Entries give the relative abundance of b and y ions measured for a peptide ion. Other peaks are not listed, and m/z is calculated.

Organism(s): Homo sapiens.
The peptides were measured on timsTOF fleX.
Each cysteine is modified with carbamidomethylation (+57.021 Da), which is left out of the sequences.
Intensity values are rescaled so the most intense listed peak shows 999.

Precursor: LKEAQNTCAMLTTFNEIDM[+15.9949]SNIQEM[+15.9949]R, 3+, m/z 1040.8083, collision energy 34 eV
442.266 338 b4
451.197 558 y3
579.255 925 y4
681.331 970 b12^2
684.367 735 b6
692.340 940 y5
756.327 705 y12^2
785.415 661 b7
805.389 838 b14^2
829.861 147 y13^2
893.415 691 y7
930.909 852 y15^2
945.446 132 b8
983.474 999 b17^2
987.451 543 y16^2
1040.450 676 y8
1114.505 808 b19^2
1155.477 162 y9
1158.021 147 b20^2
1335.614 852 b23^2
1397.604 925 y11

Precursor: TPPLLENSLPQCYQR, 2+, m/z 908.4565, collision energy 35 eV
409.245 912 b4
522.329 275 b5
626.271 699 y4
651.371 999 b6
754.330 375 y5
765.414 524 b7
851.383 737 y6
852.446 250 b8
964.467 562 y7
965.530 587 b9
1051.499 599 y8
1165.542 762 y9

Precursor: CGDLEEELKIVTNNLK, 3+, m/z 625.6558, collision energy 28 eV
537.742 187 b9^2
575.213 288 b5
589.330 338 y5
594.284 668 b10^2
643.818 367 b11^2
650.877 999 y11^2
688.399 439 y6
715.398 395 y12^2
771.940 424 y13^2
801.483 338 y7
808.385 251 b14^2
829.454 582 y14^2
833.298 295 b7
857.965 424 y15^2
929.578 158 y8
946.382 359 b8
1074.477 295 b9
1286.630 280 b11

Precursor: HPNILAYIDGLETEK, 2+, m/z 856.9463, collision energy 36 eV
506.246 999 y4
619.330 816 y5
676.351 886 y6
904.462 478 y8
1037.542 141 b9
1067.526 633 y9
1207.647 127 b11
1364.731 549 y12

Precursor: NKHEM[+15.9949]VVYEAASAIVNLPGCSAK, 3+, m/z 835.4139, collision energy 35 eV
609.285 109 b10^2
619.287 478 y6
644.803 999 b11^2
723.838 739 b13^2
732.371 261 y7
755.350 130 b6
829.914 890 b15^2
846.414 706 y8
945.482 608 y9
1129.603 271 y11
1216.635 489 y12
1358.710 250 y14

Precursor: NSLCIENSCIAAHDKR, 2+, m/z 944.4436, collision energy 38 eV
303.214 999 y2
418.241 969 y3
697.374 303 y6
717.324 636 b6
810.458 711 y7
1171.564 787 y10
1300.606 318 y11

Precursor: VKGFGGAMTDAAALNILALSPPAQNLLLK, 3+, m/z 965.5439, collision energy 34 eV
373.281 172 y3
497.308 223 y9^2
540.824 169 y10^2
546.303 67 b6
553.769 340 b12^2
589.287 165 b13^2
600.408 134 y5
617.341 143 b7
632.885 356 y12^2
645.829 232 b14^2
689.427 159 y13^2
702.851 197 b15^2
728.466 159 y6
759.393 258 b16^2
799.504 99 y7
802.990 232 y15^2
815.935 420 b17^2
851.453 245 b18^2
896.556 137 y8
907.995 251 b19^2
951.511 153 b20^2
964.456 407 b10
993.609 999 y9
1080.641 484 y10
1106.530 60 b12
1177.567 150 b13
1193.725 280 y11
1264.762 115 y12
1374.760 121 b28^2
1404.694 73 b15

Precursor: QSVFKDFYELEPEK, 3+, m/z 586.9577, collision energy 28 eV
373.208 628 y3
462.235 95 b4
502.251 485 y4
615.335 856 y5
649.319 666 y10^2
705.357 95 b6
722.853 999 y11^2
744.377 542 y6
772.388 790 y12^2
815.904 894 y13^2
907.441 580 y7
1054.509 390 y8
1144.531 228 b9

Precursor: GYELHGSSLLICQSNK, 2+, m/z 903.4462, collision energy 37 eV
600.278 999 b5
636.277 637 y5
744.331 999 b7
749.361 854 y6
862.445 782 y7
944.447 420 b9
1062.561 984 y9
1170.615 319 b11
1206.615 304 y11
1343.674 449 y12
1659.780 174 b15

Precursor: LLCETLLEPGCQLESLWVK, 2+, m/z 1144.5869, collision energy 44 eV
387.206 213 b3
432.261 330 y3
516.249 262 b4
545.345 188 y4
617.296 401 b5
632.377 58 y5
730.380 511 b6
761.419 213 y6
843.464 491 b7
874.503 175 y7
972.507 999 b8
1002.562 259 y8
1069.560 171 b9
1126.581 139 b10
1162.593 107 y9
1219.614 29 y10
1316.667 737 y11
1445.709 197 y12
1558.793 165 y13